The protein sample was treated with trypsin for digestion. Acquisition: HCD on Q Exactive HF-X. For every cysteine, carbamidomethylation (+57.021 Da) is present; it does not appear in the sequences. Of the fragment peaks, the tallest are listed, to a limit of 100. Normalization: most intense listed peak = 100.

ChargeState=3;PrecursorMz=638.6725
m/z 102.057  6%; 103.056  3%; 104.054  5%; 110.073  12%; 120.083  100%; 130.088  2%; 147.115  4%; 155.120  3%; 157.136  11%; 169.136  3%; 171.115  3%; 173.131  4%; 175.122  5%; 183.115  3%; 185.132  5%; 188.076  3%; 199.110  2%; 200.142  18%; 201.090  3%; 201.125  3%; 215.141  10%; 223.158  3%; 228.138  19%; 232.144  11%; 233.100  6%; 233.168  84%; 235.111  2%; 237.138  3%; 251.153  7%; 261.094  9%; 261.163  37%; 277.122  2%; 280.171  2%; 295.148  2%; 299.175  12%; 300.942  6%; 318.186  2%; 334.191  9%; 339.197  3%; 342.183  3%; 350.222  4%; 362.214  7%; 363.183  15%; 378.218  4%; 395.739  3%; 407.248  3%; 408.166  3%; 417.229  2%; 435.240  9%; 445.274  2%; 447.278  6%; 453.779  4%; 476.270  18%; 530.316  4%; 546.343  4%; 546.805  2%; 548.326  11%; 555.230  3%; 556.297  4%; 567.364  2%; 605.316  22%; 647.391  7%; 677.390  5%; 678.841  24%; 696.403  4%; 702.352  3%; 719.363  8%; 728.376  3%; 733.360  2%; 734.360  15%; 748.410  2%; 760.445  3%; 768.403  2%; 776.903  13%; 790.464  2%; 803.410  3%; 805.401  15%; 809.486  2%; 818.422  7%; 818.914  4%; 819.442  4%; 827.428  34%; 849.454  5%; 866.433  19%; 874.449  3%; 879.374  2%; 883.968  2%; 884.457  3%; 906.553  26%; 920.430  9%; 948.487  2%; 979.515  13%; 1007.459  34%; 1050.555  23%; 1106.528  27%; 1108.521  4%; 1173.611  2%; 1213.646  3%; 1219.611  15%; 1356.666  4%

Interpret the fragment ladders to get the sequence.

With m/z 638.6725 and charge 3+, the precursor has a neutral mass of 1912.996 Da.

For the y series, read from the C-terminus and start from water plus a proton (19.018):
y1 175.122: +156.104 = R
y2 232.144: +57.022 = G
y3 363.183: +131.039 = M
y4 476.270: +113.087 = L/I
y5 605.316: +129.046 = E
y6 734.360: +129.044 = E
y7 805.401: +71.041 = A
y8 920.430: +115.029 = D
y9 1007.459: +87.029 = S
y10 1106.528: +99.069 = V
y11 1219.611: +113.083 = L/I
y12 1356.666: +137.055 = H
The whole peptide (MH+) lies 557.34 above the last y ion, matching a gap, not read here

b series read N-terminus first; origin at a proton (1.007):
b2 261.163: +260.156 = a gap that may be F + L/I (this step gives no order)
b3 362.214: +101.051 = T

b 362.214 plus y 1356.666 differs from the neutral mass plus two protons by 196.13 = a gap that may be P + V (this step gives no order)

Together the steps give (260.156 Da)T(196.13 Da)HLVSDAEELMGR, with each open stretch written as its mass. I and L are not distinguished.

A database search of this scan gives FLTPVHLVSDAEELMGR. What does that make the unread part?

260.156 = FL (calculated 260.152)
196.13 = PV (calculated 196.121)
Whole peptide: calculated 1912.972 Da, measured 1912.996.

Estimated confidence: 0.99
What each peak is: 102.06 immonium E; 104.05 immonium M; 110.07 immonium H; 120.08 immonium F; 171.12 TP-CO internal; 175.12 y1; 199.11 TP internal; 201.09 AE internal; 215.14 LT internal; 223.16 HL-CO internal; 232.14 y2; 233.17 a2; 237.14 VH internal; 251.15 HL internal; 261.16 b2; 334.19 PVH internal; 339.20 b6-H2O^2; 350.22 VHL internal; 362.21 b3; 363.18 y3; 395.74 b7-H2O^2; 435.24 TPVH internal; 445.27 b8-H2O^2; 447.28 PVHL internal; 476.27 y4; 546.34 PVHLV internal; 605.32 y5; 677.39 b6-H2O; 678.84 y12^2; 719.36 y13-H2O^2; 728.38 y13^2; 734.36 y6; 776.90 y14^2; 790.46 b7-H2O; 805.40 y7; 818.42 y15-H2O^2; 818.91 y15-NH3^2; 827.43 y15^2; 883.97 y16^2; 920.43 y8; 1007.46 y9; 1106.53 y10; 1219.61 y11; 1356.67 y12